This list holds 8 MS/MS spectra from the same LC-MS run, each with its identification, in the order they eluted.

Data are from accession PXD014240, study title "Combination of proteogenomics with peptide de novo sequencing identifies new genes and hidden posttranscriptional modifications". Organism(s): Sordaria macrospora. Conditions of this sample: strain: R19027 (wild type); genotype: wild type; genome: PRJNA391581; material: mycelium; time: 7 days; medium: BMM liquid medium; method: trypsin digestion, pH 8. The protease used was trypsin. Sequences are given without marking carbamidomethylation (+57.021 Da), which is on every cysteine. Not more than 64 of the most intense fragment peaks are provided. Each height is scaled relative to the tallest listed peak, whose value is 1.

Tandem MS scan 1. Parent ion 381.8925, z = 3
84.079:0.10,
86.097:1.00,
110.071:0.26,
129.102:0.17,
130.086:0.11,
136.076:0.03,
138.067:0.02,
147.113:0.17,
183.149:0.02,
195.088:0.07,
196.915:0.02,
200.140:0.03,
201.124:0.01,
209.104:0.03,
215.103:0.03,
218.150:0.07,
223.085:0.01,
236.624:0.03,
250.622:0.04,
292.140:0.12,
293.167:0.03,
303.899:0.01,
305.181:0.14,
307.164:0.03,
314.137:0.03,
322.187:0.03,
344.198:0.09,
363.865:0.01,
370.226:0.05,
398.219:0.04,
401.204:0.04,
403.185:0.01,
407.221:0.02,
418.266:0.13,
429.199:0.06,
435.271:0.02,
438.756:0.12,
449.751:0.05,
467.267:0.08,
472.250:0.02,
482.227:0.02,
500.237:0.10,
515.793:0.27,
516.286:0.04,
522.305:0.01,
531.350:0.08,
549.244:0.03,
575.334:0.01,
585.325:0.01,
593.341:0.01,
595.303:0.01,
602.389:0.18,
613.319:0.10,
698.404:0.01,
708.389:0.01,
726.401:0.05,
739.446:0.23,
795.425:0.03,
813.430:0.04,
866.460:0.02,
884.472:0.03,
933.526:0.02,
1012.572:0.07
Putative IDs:
1. IPGHHAIISAK [0.99]
Modifications: none | Calculated monoisotopic mass: 1142.6560 Da | Intensity explained: 83% | From protein: Repressor of RNA polymerase III transcription MAF1 (SMACR_06513, A0A8S8ZFE4) | Species: Sordaria macrospora
Matched peaks:
84.079:0.10 [unknown],
86.097:1.00 [L/I immonium],
110.071:0.26 [H immonium],
129.102:0.17 [y1-H2O],
130.086:0.11 [y1-NH3],
136.076:0.03 [unknown],
138.067:0.02 [unknown],
147.113:0.17 [y1],
183.149:0.02 [a2],
195.088:0.07 [int. GH],
196.915:0.02 [unknown],
200.140:0.03 [y2-H2O],
201.124:0.01 [y2-NH3],
209.104:0.03 [int. HA],
215.103:0.03 [unknown],
218.150:0.07 [y2],
223.085:0.01 [unknown],
236.624:0.03 [unknown],
250.622:0.04 [unknown],
292.140:0.12 [int. PGH],
293.167:0.03 [unknown],
303.899:0.01 [unknown],
305.181:0.14 [y3],
307.164:0.03 [b6++],
314.137:0.03 [unknown],
322.187:0.03 [int. HAI],
344.198:0.09 [y10+++],
363.865:0.01 [unknown],
370.226:0.05 [y7++],
398.219:0.04 [unknown],
401.204:0.04 [unknown],
403.185:0.01 [int. GHHA],
407.221:0.02 [unknown],
418.266:0.13 [y4],
429.199:0.06 [int. PGHH],
435.271:0.02 [int. HAII],
438.756:0.12 [y8++],
449.751:0.05 [unknown],
467.267:0.08 [y9++],
472.250:0.02 [unknown],
482.227:0.02 [unknown],
500.237:0.10 [int. PGHHA],
515.793:0.27 [y10++],
516.286:0.04 [unknown],
522.305:0.01 [unknown],
531.350:0.08 [y5],
549.244:0.03 [unknown],
575.334:0.01 [unknown],
585.325:0.01 [a6],
593.341:0.01 [unknown],
595.303:0.01 [unknown],
602.389:0.18 [y6],
613.319:0.10 [b6],
698.404:0.01 [a7],
708.389:0.01 [b7-H2O],
726.401:0.05 [b7],
739.446:0.23 [y7],
795.425:0.03 [unknown],
813.430:0.04 [unknown],
866.460:0.02 [unknown],
884.472:0.03 [unknown],
933.526:0.02 [y9],
1012.572:0.07 [y10-H2O]

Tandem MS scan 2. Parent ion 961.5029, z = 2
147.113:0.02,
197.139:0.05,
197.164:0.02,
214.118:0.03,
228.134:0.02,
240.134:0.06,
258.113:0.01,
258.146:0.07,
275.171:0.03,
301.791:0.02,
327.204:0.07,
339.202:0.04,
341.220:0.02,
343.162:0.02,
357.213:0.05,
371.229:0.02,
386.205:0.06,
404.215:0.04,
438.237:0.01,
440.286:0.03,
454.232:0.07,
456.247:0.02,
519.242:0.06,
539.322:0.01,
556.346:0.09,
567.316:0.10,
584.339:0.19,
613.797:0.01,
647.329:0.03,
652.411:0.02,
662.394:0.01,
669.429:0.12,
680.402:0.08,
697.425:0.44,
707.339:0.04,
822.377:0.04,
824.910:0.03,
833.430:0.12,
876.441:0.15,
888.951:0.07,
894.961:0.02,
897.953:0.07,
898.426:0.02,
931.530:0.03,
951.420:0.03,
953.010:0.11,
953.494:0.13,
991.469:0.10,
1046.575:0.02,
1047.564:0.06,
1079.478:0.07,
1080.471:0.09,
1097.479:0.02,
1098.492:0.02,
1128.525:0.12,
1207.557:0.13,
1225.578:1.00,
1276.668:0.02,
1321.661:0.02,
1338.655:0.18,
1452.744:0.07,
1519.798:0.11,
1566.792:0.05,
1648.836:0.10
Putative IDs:
1. KEVNILPHDTQKDEQK [0.99]
Modifications: none | Calculated monoisotopic mass: 1920.9905 Da | Intensity explained: 71% | From protein: Conidiation-specific protein 6 (SMACR_05208, A0A8S8ZSI3) | Species: Sordaria macrospora
Matched peaks:
147.113:0.02 [y1],
197.139:0.05 [unknown],
197.164:0.02 [unknown],
214.118:0.03 [int. VN],
228.134:0.02 [int. NI],
240.134:0.06 [b2-H2O],
258.113:0.01 [unknown],
258.146:0.07 [b2],
275.171:0.03 [y2],
301.791:0.02 [unknown],
327.204:0.07 [int. VNI],
339.202:0.04 [b3-H2O],
341.220:0.02 [int. NIL],
343.162:0.02 [int. EVN],
357.213:0.05 [b3],
371.229:0.02 [unknown],
386.205:0.06 [y3-H2O],
404.215:0.04 [y3],
438.237:0.01 [unknown],
440.286:0.03 [int. VNIL],
454.232:0.07 [b4-NH3],
456.247:0.02 [int. EVNI],
519.242:0.06 [y4],
539.322:0.01 [unknown],
556.346:0.09 [a5],
567.316:0.10 [b5-NH3],
584.339:0.19 [b5],
613.797:0.01 [unknown],
647.329:0.03 [y5],
652.411:0.02 [unknown],
662.394:0.01 [unknown],
669.429:0.12 [a6],
680.402:0.08 [b6-NH3],
697.425:0.44 [b6],
707.339:0.04 [unknown],
822.377:0.04 [unknown],
824.910:0.03 [unknown],
833.430:0.12 [unknown],
876.441:0.15 [y7],
888.951:0.07 [y15-NH3++],
894.961:0.02 [unknown],
897.953:0.07 [unknown],
898.426:0.02 [unknown],
931.530:0.03 [b8],
951.420:0.03 [unknown],
953.010:0.11 [unknown],
953.494:0.13 [unknown],
991.469:0.10 [y8],
1046.575:0.02 [b9],
1047.564:0.06 [unknown],
1079.478:0.07 [unknown],
1080.471:0.09 [unknown],
1097.479:0.02 [unknown],
1098.492:0.02 [unknown],
1128.525:0.12 [y9],
1207.557:0.13 [y10-H2O],
1225.578:1.00 [y10],
1276.668:0.02 [unknown],
1321.661:0.02 [unknown],
1338.655:0.18 [y11],
1452.744:0.07 [unknown],
1519.798:0.11 [unknown],
1566.792:0.05 [unknown],
1648.836:0.10 [unknown]

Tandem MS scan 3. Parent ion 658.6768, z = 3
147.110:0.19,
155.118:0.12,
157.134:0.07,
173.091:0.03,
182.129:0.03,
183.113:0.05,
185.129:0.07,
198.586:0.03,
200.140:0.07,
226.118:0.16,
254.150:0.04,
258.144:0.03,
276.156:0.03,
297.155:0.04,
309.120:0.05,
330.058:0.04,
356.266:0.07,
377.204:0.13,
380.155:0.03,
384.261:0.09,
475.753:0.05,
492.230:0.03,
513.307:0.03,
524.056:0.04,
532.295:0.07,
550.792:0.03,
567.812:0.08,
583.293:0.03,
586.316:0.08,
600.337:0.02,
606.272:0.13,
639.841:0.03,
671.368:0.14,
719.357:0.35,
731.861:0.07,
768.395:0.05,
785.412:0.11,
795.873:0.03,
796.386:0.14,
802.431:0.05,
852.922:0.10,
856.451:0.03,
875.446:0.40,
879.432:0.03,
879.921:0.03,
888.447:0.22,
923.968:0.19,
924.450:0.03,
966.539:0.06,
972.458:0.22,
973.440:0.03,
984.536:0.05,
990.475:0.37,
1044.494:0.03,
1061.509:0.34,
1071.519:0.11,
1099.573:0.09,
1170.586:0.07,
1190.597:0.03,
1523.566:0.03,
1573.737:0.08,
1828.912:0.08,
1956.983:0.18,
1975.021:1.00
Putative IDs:
1. KAAIESANKADGVLNDTEK [0.99]
Modifications: none | Calculated monoisotopic mass: 1973.0065 Da | Intensity explained: 52% | From protein: Iron-sulfur cluster biogenesis chaperone, mitochondrial (SMACR_03781, A0A8S8ZHR6) | Species: Sordaria macrospora
Matched peaks:
147.110:0.19 [y1],
155.118:0.12 [unknown],
157.134:0.07 [int. AI-CO],
173.091:0.03 [unknown],
182.129:0.03 [b2-H2O],
183.113:0.05 [b2-NH3],
185.129:0.07 [int. AI],
198.586:0.03 [unknown],
200.140:0.07 [b2],
226.118:0.16 [unknown],
254.150:0.04 [b3-NH3],
258.144:0.03 [y2-H2O],
276.156:0.03 [y2],
297.155:0.04 [unknown],
309.120:0.05 [unknown],
330.058:0.04 [unknown],
356.266:0.07 [a4],
377.204:0.13 [y3],
380.155:0.03 [unknown],
384.261:0.09 [b4],
475.753:0.05 [unknown],
492.230:0.03 [y4],
513.307:0.03 [b5],
524.056:0.04 [unknown],
532.295:0.07 [unknown],
550.792:0.03 [unknown],
567.812:0.08 [unknown],
583.293:0.03 [unknown],
586.316:0.08 [unknown],
600.337:0.02 [b6],
606.272:0.13 [y5],
639.841:0.03 [unknown],
671.368:0.14 [b7],
719.357:0.35 [y6],
731.861:0.07 [unknown],
768.395:0.05 [b8-NH3],
785.412:0.11 [b8],
795.873:0.03 [y15++],
796.386:0.14 [unknown],
802.431:0.05 [unknown],
852.922:0.10 [unknown],
856.451:0.03 [unknown],
875.446:0.40 [y8],
879.432:0.03 [y17-NH3++],
879.921:0.03 [unknown],
888.447:0.22 [unknown],
923.968:0.19 [unknown],
924.450:0.03 [unknown],
966.539:0.06 [b10-H2O],
972.458:0.22 [y9-H2O],
973.440:0.03 [y9-NH3],
984.536:0.05 [b10],
990.475:0.37 [y9],
1044.494:0.03 [y10-NH3],
1061.509:0.34 [y10],
1071.519:0.11 [unknown],
1099.573:0.09 [b11],
1170.586:0.07 [unknown],
1190.597:0.03 [unknown],
1523.566:0.03 [unknown],
1573.737:0.08 [y15-NH3],
1828.912:0.08 [y18-NH3],
1956.983:0.18 [unknown],
1975.021:1.00 [unknown]

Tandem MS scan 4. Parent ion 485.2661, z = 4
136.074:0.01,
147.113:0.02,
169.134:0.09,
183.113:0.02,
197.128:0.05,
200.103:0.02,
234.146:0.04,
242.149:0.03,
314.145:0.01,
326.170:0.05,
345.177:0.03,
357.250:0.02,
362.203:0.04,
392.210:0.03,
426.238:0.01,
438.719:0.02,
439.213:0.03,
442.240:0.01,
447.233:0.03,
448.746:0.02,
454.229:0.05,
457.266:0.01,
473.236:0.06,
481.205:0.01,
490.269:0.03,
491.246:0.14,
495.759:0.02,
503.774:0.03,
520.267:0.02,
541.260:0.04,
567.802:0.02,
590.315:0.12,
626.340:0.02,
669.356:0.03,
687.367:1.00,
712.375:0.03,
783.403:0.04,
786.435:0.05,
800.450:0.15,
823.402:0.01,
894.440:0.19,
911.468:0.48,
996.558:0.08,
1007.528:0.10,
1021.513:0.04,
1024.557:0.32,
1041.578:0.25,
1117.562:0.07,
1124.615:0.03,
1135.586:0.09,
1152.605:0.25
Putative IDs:
1. KREPSNAQLQVPVEQSK [0.99]
Modifications: none | Calculated monoisotopic mass: 1937.0330 Da | Intensity explained: 83% | From protein: LNS2/PITP domain-containing protein (SMACR_02868, A0A8S8ZTV4) | Species: Sordaria macrospora
Matched peaks:
136.074:0.01 [unknown],
147.113:0.02 [y1],
169.134:0.09 [int. VP-CO],
183.113:0.02 [unknown],
197.128:0.05 [int. VP],
200.103:0.02 [int. AQ],
234.146:0.04 [y2],
242.149:0.03 [int. QL],
314.145:0.01 [int. NAQ],
326.170:0.05 [int. PVE],
345.177:0.03 [y3-NH3],
357.250:0.02 [unknown],
362.203:0.04 [y3],
392.210:0.03 [b7++],
426.238:0.01 [unknown],
438.719:0.02 [unknown],
439.213:0.03 [unknown],
442.240:0.01 [unknown],
447.233:0.03 [b8-H2O++],
448.746:0.02 [y8-H2O++],
454.229:0.05 [int. PVEQ],
457.266:0.01 [unknown],
473.236:0.06 [y4-H2O],
481.205:0.01 [unknown],
490.269:0.03 [unknown],
491.246:0.14 [y4],
495.759:0.02 [unknown],
503.774:0.03 [b9-H2O++],
520.267:0.02 [unknown],
541.260:0.04 [int. PVEQS],
567.802:0.02 [b10-H2O++],
590.315:0.12 [y5],
626.340:0.02 [b11++],
669.356:0.03 [y6-H2O],
687.367:1.00 [y6],
712.375:0.03 [b6],
783.403:0.04 [b7],
786.435:0.05 [y7],
800.450:0.15 [unknown],
823.402:0.01 [unknown],
894.440:0.19 [b8-NH3],
911.468:0.48 [b8],
996.558:0.08 [a9],
1007.528:0.10 [b9-NH3],
1021.513:0.04 [unknown],
1024.557:0.32 [b9],
1041.578:0.25 [unknown],
1117.562:0.07 [unknown],
1124.615:0.03 [a10],
1135.586:0.09 [b10-NH3],
1152.605:0.25 [b10]

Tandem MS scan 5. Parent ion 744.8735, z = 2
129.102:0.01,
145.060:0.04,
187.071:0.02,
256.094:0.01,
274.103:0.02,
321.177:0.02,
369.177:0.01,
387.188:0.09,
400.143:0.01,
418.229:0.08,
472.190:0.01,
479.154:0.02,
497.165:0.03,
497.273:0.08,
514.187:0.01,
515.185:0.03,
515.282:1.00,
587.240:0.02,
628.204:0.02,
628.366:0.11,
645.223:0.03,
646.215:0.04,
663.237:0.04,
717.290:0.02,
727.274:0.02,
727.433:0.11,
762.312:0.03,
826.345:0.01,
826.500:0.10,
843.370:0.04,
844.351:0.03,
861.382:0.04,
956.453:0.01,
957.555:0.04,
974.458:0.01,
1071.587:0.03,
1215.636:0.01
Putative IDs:
1. SGEGSNMVVIPPSSK [0.99]
Modifications: none | Calculated monoisotopic mass: 1487.7290 Da | Intensity explained: 86% | From protein: VWFA domain-containing protein (SMACR_00467, A0A8S9A381) | Species: Sordaria macrospora
Matched peaks:
129.102:0.01 [y1-H2O],
145.060:0.04 [b2],
187.071:0.02 [int. GE],
256.094:0.01 [b3-H2O],
274.103:0.02 [b3],
321.177:0.02 [y3],
369.177:0.01 [int. PPSS],
387.188:0.09 [unknown],
400.143:0.01 [b5-H2O],
418.229:0.08 [y4],
472.190:0.01 [unknown],
479.154:0.02 [unknown],
497.165:0.03 [unknown],
497.273:0.08 [y5-H2O],
514.187:0.01 [b6-H2O],
515.185:0.03 [unknown],
515.282:1.00 [y5],
587.240:0.02 [unknown],
628.204:0.02 [unknown],
628.366:0.11 [y6],
645.223:0.03 [b7-H2O],
646.215:0.04 [b7-NH3],
663.237:0.04 [b7],
717.290:0.02 [unknown],
727.274:0.02 [unknown],
727.433:0.11 [y7],
762.312:0.03 [b8],
826.345:0.01 [unknown],
826.500:0.10 [y8],
843.370:0.04 [b9-H2O],
844.351:0.03 [b9-NH3],
861.382:0.04 [b9],
956.453:0.01 [b10-H2O],
957.555:0.04 [unknown],
974.458:0.01 [b10],
1071.587:0.03 [y10],
1215.636:0.01 [y12]

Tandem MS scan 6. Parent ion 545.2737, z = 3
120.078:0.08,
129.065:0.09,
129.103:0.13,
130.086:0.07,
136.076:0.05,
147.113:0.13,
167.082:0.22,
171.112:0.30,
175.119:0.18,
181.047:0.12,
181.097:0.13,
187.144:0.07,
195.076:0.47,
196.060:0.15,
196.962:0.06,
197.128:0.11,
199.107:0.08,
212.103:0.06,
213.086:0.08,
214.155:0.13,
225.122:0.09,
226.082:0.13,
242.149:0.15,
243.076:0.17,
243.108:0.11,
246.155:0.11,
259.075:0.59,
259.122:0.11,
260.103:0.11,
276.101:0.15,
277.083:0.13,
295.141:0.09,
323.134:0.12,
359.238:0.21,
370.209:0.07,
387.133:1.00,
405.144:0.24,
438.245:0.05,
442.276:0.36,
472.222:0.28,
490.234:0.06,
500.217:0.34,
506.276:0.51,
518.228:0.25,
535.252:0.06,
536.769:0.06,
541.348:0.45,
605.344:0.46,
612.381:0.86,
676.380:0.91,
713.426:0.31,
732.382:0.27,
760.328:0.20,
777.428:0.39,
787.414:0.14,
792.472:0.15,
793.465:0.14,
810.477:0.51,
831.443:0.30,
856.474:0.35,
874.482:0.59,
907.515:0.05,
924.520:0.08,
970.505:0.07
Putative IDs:
1. EM[Oxidation]QIQNPTAVM[Oxidation]IAR [0.99]
Modifications: oxidation on M2 and oxidation on M11 | Calculated monoisotopic mass: 1632.7964 Da | Intensity explained: 72% | From protein: T-complex protein 1 subunit zeta (SMACR_06051, A0A8S8ZLC5) | Species: Sordaria macrospora
Matched peaks:
120.078:0.08 [unknown],
129.065:0.09 [unknown],
129.103:0.13 [unknown],
130.086:0.07 [unknown],
136.076:0.05 [unknown],
147.113:0.13 [unknown],
167.082:0.22 [unknown],
171.112:0.30 [int. AV],
175.119:0.18 [y1],
181.047:0.12 [unknown],
181.097:0.13 [int. PT-H2O],
187.144:0.07 [unknown],
195.076:0.47 [unknown],
196.060:0.15 [unknown],
196.962:0.06 [unknown],
197.128:0.11 [unknown],
199.107:0.08 [int. PT],
212.103:0.06 [int. NP],
213.086:0.08 [b2-CH4SO],
214.155:0.13 [int. QI-CO],
225.122:0.09 [unknown],
226.082:0.13 [unknown],
242.149:0.15 [int. QI],
243.076:0.17 [unknown],
243.108:0.11 [int. QN],
246.155:0.11 [y2],
259.075:0.59 [b2-H2O],
259.122:0.11 [unknown],
260.103:0.11 [unknown],
276.101:0.15 [int. M[Oxidation]Q],
277.083:0.13 [b2],
295.141:0.09 [unknown],
323.134:0.12 [unknown],
359.238:0.21 [y3],
370.209:0.07 [int. QIQ],
387.133:1.00 [b3-H2O],
405.144:0.24 [b3],
438.245:0.05 [unknown],
442.276:0.36 [y4-CH4SO],
472.222:0.28 [unknown],
490.234:0.06 [a4],
500.217:0.34 [b4-H2O],
506.276:0.51 [y4],
518.228:0.25 [b4],
535.252:0.06 [unknown],
536.769:0.06 [unknown],
541.348:0.45 [y5-CH4SO],
605.344:0.46 [y5],
612.381:0.86 [y6-CH4SO],
676.380:0.91 [y6],
713.426:0.31 [y7-CH4SO],
732.382:0.27 [unknown],
760.328:0.20 [b6],
777.428:0.39 [y7],
787.414:0.14 [unknown],
792.472:0.15 [unknown],
793.465:0.14 [unknown],
810.477:0.51 [y8-CH4SO],
831.443:0.30 [unknown],
856.474:0.35 [y8-H2O],
874.482:0.59 [y8],
907.515:0.05 [unknown],
924.520:0.08 [y9-CH4SO],
970.505:0.07 [y9-H2O]

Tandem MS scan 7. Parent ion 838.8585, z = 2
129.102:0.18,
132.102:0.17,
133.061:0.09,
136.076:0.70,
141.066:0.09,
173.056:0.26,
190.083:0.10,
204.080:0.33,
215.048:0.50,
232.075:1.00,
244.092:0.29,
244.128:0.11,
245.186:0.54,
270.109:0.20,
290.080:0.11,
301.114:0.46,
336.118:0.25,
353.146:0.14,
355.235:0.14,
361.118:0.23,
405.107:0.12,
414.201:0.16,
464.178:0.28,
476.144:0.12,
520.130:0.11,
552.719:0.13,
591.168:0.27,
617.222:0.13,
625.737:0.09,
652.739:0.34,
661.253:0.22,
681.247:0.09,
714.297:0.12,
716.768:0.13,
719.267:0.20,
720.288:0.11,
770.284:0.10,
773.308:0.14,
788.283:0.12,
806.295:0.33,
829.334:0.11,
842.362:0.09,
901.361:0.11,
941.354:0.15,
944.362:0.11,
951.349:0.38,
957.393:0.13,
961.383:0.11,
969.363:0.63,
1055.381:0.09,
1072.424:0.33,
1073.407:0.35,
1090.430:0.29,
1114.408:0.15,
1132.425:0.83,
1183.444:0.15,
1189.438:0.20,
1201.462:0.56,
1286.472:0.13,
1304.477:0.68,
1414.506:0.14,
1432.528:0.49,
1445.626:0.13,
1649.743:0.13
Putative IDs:
1. ACEDDKSYYGDQLL [0.99]
Modifications: only the fixed ones | Calculated monoisotopic mass: 1675.7036 Da | Intensity explained: 68% | From protein: Protein kinase domain-containing protein (SMACR_04121, A0A8S8ZJT8) | Species: Sordaria macrospora
Matched peaks:
129.102:0.18 [unknown],
132.102:0.17 [y1],
133.061:0.09 [unknown],
136.076:0.70 [Y immonium],
141.066:0.09 [unknown],
173.056:0.26 [int. GD],
190.083:0.10 [unknown],
204.080:0.33 [a2],
215.048:0.50 [unknown],
232.075:1.00 [b2],
244.092:0.29 [int. DQ],
244.128:0.11 [int. DK],
245.186:0.54 [y2],
270.109:0.20 [unknown],
290.080:0.11 [int. CE],
301.114:0.46 [int. GDQ],
336.118:0.25 [int. YGD],
353.146:0.14 [unknown],
355.235:0.14 [y3-H2O],
361.118:0.23 [b3],
405.107:0.12 [int. CED],
414.201:0.16 [int. GDQL],
464.178:0.28 [int. YGDQ],
476.144:0.12 [b4],
520.130:0.11 [int. CEDD],
552.719:0.13 [unknown],
591.168:0.27 [b5],
617.222:0.13 [unknown],
625.737:0.09 [unknown],
652.739:0.34 [b11++],
661.253:0.22 [unknown],
681.247:0.09 [unknown],
714.297:0.12 [unknown],
716.768:0.13 [b12++],
719.267:0.20 [b6],
720.288:0.11 [unknown],
770.284:0.10 [unknown],
773.308:0.14 [b13++],
788.283:0.12 [b7-H2O],
806.295:0.33 [b7],
829.334:0.11 [unknown],
842.362:0.09 [unknown],
901.361:0.11 [unknown],
941.354:0.15 [unknown],
944.362:0.11 [unknown],
951.349:0.38 [b8-H2O],
957.393:0.13 [unknown],
961.383:0.11 [unknown],
969.363:0.63 [b8],
1055.381:0.09 [unknown],
1072.424:0.33 [unknown],
1073.407:0.35 [unknown],
1090.430:0.29 [unknown],
1114.408:0.15 [b9-H2O],
1132.425:0.83 [b9],
1183.444:0.15 [unknown],
1189.438:0.20 [b10],
1201.462:0.56 [unknown],
1286.472:0.13 [b11-H2O],
1304.477:0.68 [b11],
1414.506:0.14 [b12-H2O],
1432.528:0.49 [b12],
1445.626:0.13 [y12],
1649.743:0.13 [unknown]

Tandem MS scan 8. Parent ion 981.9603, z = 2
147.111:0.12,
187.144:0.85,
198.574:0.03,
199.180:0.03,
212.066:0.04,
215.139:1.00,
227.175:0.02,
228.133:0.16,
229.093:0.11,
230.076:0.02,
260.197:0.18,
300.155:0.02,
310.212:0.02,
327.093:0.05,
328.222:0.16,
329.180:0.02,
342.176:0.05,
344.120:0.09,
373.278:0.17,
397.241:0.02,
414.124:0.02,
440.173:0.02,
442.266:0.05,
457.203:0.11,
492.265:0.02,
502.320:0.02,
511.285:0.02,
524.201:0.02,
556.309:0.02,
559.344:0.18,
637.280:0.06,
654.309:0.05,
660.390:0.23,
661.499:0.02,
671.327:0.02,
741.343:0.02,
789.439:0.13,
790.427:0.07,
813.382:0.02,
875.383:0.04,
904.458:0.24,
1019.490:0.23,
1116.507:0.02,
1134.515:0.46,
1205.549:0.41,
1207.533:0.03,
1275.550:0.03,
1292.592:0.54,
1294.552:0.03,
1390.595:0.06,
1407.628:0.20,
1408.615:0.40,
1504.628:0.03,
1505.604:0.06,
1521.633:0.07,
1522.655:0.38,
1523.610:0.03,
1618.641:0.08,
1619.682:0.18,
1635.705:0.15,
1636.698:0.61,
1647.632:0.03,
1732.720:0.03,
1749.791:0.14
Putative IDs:
1. TLINNDSADDDETGEILK [0.99]
Modifications: none | Calculated monoisotopic mass: 1961.9066 Da | Intensity explained: 73% | From protein: RRM domain-containing protein (SMACR_01248, A0A8S8ZIP2) | Species: Sordaria macrospora
Matched peaks:
147.111:0.12 [y1],
187.144:0.85 [a2],
198.574:0.03 [unknown],
199.180:0.03 [int. LI-CO],
212.066:0.04 [unknown],
215.139:1.00 [b2],
227.175:0.02 [int. LI],
228.133:0.16 [int. IN],
229.093:0.11 [int. NN],
230.076:0.02 [int. ND],
260.197:0.18 [y2],
300.155:0.02 [int. GEI],
310.212:0.02 [b3-H2O],
327.093:0.05 [unknown],
328.222:0.16 [b3],
329.180:0.02 [unknown],
342.176:0.05 [int. INN],
344.120:0.09 [int. NND],
373.278:0.17 [y3],
397.241:0.02 [unknown],
414.124:0.02 [unknown],
440.173:0.02 [unknown],
442.266:0.05 [b4],
457.203:0.11 [int. INND],
492.265:0.02 [unknown],
502.320:0.02 [y4],
511.285:0.02 [unknown],
524.201:0.02 [unknown],
556.309:0.02 [b5],
559.344:0.18 [y5],
637.280:0.06 [unknown],
654.309:0.05 [b6-NH3],
660.390:0.23 [y6],
661.499:0.02 [unknown],
671.327:0.02 [b6],
741.343:0.02 [b7-NH3],
789.439:0.13 [y7],
790.427:0.07 [unknown],
813.382:0.02 [unknown],
875.383:0.04 [unknown],
904.458:0.24 [y8],
1019.490:0.23 [y9],
1116.507:0.02 [y10-H2O],
1134.515:0.46 [y10],
1205.549:0.41 [y11],
1207.533:0.03 [unknown],
1275.550:0.03 [y12-NH3],
1292.592:0.54 [y12],
1294.552:0.03 [unknown],
1390.595:0.06 [y13-NH3],
1407.628:0.20 [y13],
1408.615:0.40 [unknown],
1504.628:0.03 [y14-NH3],
1505.604:0.06 [unknown],
1521.633:0.07 [y14],
1522.655:0.38 [unknown],
1523.610:0.03 [unknown],
1618.641:0.08 [y15-NH3],
1619.682:0.18 [unknown],
1635.705:0.15 [y15],
1636.698:0.61 [unknown],
1647.632:0.03 [unknown],
1732.720:0.03 [unknown],
1749.791:0.14 [unknown]